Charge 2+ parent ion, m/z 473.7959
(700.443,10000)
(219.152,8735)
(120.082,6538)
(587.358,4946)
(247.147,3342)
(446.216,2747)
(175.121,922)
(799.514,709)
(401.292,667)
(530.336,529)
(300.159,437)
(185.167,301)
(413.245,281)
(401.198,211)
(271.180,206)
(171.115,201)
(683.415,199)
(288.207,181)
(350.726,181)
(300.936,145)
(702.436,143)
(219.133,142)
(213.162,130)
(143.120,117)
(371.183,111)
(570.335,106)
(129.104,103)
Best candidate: FVIGELIR - confident, 99%
Modified residues: none; Elemental formula: C45H75N11O11; Calculated monoisotopic mass: 945.5648 Da; Intensity explained: 91%; Stretches of unproven order: none
Labelled peaks:
175.121: y1
288.207: y2
401.292: y3
530.336: y4
587.358: y5
700.443: y6
350.726: y6 2+
799.514: y7
247.147: b2
271.180: y2-NH3
570.335: y5-NH3
683.415: y6-NH3
219.152: a2
143.120: internal IG-CO
171.115: internal IG
185.167: internal VI-CO
213.162: internal VI
300.159: internal IGE
413.245: internal IGEL
120.082: F immonium

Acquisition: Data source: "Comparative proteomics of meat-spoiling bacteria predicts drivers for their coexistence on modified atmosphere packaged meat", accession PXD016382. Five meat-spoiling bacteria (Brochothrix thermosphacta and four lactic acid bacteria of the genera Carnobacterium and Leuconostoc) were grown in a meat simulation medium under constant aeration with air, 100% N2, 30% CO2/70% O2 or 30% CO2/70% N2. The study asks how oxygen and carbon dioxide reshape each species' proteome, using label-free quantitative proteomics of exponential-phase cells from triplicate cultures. Sample details: material: bacterial cells; medium: meat simulation medium; time: exponential growth phase. Peptides were generated by digestion with trypsin. Data were collected with HCD fragmentation on Q Exactive HF-X.